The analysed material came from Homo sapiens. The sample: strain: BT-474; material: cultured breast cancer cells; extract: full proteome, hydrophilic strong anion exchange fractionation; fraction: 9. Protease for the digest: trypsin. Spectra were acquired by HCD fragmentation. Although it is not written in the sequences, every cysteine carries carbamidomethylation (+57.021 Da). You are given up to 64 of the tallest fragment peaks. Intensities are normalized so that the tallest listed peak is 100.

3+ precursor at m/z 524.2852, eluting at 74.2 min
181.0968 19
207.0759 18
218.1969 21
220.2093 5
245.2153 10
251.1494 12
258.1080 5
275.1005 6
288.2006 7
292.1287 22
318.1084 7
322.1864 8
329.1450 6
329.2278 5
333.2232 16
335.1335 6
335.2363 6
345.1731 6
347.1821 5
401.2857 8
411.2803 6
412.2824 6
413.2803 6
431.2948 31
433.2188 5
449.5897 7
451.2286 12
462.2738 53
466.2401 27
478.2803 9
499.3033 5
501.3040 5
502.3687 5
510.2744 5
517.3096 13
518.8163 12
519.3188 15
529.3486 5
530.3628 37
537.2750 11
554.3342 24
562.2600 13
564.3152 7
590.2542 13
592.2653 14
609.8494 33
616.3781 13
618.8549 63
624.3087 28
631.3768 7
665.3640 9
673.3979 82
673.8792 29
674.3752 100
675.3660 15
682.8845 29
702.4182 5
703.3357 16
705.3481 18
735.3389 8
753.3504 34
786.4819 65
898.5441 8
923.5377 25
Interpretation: [+43.0058]-YQEALHLGSQLLR
Chance of being right: 0.90
Formula: C69H111N21O21; Mass error: +4.7 ppm; From protein: 26S proteasome non-ATPase regulatory subunit 11 (PSMD11, O00231); Location: 143-155; Organism: Homo sapiens; Neutral mass: 1569.834 Da; Residues the ladder does not order: L12-R13
Assigned peaks: {"207.0759": "b1", "251.1494": "internal LH", "258.1080": "internal QE", "288.2006": "y2", "318.1084": "b2-17", "322.1864": "internal ALH", "329.1450": "internal QEA", "335.1335": "b2", "401.2857": "y3", "451.2286": "internal EALH", "462.2738": "y8^2", "518.8163": "y9^2", "519.3188": "y9^2 13C", "529.3486": "y4", "554.3342": "y10^2", "609.8494": "y11-18^2", "616.3781": "y5", "618.8549": "y11^2", "673.3979": "y6", "673.8792": "y12-18^2", "674.3752": "y12-17^2", "682.8845": "y12^2", "786.4819": "y7", "923.5377": "y8"}